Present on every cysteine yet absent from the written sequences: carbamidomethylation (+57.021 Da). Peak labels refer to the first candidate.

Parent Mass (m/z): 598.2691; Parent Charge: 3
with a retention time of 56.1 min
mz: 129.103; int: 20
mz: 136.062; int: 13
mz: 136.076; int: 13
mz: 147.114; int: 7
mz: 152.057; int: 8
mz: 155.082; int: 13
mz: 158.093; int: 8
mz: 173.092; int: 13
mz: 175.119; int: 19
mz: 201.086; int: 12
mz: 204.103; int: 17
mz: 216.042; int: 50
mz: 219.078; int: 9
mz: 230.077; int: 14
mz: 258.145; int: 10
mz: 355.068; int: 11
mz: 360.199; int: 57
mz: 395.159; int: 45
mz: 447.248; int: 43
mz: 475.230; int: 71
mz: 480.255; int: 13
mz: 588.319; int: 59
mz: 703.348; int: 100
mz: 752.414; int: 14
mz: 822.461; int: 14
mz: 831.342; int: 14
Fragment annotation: y1 = 175.119; y3 = 360.199; y4 = 475.230; y6 = 831.342; b5 = 588.319; b6 = 703.348; y1-NH3 = 158.093; imm. Y = 136.076; imm. Y(ph) = 216.042
Candidate sequences:
* RGNFIDMQY[Phospho]LDANR (confidence 90%)
Modified residues: phosphorylation on Y9
Molecular formula: C73H114N23O26PS
Calculated monoisotopic mass: 1791.7764 Da
Explained intensity: 59%
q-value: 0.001
Protein's organism: Bacillus subtilis
Measured neutral mass: 1791.785 Da

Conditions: The specimen is from Bacillus subtilis. Recorded for this sample: extract: phosphopeptide enrichment. Protease used: trypsin. Spectrometer: TripleTOF 5600.